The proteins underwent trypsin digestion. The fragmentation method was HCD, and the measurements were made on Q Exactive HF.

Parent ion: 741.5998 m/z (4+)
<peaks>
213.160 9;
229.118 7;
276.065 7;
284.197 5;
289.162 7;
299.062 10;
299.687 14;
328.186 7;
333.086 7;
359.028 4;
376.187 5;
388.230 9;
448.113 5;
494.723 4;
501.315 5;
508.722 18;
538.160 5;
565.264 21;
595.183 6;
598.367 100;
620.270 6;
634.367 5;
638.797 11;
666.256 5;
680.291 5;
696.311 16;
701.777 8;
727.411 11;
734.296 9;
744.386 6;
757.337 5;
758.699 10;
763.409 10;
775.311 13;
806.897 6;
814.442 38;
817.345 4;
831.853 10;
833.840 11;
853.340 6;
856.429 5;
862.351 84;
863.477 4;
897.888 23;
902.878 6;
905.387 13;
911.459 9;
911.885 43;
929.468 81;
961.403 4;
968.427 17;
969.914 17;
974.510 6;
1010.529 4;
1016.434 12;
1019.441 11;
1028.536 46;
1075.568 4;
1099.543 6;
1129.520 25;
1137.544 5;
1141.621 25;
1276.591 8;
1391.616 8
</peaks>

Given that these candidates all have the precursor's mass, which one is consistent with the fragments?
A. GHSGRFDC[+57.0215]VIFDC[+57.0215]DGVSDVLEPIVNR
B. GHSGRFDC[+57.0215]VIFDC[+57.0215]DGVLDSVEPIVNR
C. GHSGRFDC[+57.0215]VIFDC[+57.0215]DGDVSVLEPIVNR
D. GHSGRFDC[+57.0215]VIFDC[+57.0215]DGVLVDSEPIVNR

D, sequence GHSGRFDC[+57.0215]VIFDC[+57.0215]DGVLVDSEPIVNR. Matched b and y fragment ions: 19 for A, 21 for B, 17 for C and 23 for D.

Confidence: very high
Fragment matches: 213.160 int. VI, 276.065 int. DC[+57.0215], 289.162 y2, 299.687 y5^2, 328.186 int. LVD, 333.086 int. C[+57.0215]DG, 376.187 int. IFD, 388.230 y3, 448.113 int. DC[+57.0215]DG, 501.315 y4, 508.722 b9^2, 538.160 int. FDC[+57.0215]D, 565.264 b10^2, 598.367 y5, 638.797 b11^2, 696.311 b12^2, 727.411 y6, 757.337 b7, 814.442 y7, 833.840 b14^2, 853.340 b15-H2O^2, 862.351 b15^2, 902.878 b16-H2O^2, 911.459 y8-H2O, 911.885 b16^2, 929.468 y8, 968.427 b17^2, 1010.529 y9-H2O, 1016.434 b9, 1028.536 y9, 1129.520 b10, 1141.621 y10, 1276.591 b11, 1391.616 b12